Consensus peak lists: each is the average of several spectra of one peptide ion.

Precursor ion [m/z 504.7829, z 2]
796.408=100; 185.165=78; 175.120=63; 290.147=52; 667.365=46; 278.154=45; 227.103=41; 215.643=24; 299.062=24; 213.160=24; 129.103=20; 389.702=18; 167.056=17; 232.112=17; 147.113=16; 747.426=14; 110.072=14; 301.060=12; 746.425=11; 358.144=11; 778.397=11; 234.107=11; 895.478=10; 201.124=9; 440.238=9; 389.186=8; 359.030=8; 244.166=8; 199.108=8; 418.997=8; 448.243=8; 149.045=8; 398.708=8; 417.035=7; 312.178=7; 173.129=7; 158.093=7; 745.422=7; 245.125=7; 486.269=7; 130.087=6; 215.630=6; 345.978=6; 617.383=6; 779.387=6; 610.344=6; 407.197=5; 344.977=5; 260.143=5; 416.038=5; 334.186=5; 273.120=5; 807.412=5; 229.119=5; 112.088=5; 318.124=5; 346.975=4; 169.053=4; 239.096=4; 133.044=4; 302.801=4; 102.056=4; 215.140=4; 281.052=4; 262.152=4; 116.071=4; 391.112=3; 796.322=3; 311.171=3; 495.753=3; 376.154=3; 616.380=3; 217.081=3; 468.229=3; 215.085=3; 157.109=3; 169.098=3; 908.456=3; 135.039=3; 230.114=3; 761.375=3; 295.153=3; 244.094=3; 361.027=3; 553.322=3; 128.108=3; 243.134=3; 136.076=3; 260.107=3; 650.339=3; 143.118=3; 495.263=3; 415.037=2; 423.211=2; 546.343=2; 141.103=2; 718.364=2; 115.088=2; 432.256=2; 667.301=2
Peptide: LVEGGIQHR (prob. 99%)
Elemental formula: C43H73N15O13 | Theoretical neutral mass: 1007.5512 Da | Bond coverage: 8 of 8 | Order not shown by the fragments: none
Explained peaks:
796.41  y7
185.17  a2
175.12  y1
667.37  y6
213.16  b2
389.70  y7-H2O²⁺
110.07  imm(H)
778.40  y7-H2O
895.48  y8
201.12  VE-CO internal
440.24  y3
448.24  y8²⁺
398.71  y7²⁺
312.18  y2
158.09  y1-NH3
779.39  y7-NH3
610.34  y5
334.19  y6²⁺
229.12  VE internal
112.09  imm(R-NH3)
102.06  imm(E)
157.11  y1-H2O
295.15  y2-NH3
244.09  EGG internal
553.32  y4
650.34  y6-NH3
423.21  y3-NH3

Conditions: The sample was taken from Escherichia coli. MS2 fragmentation method: HCD.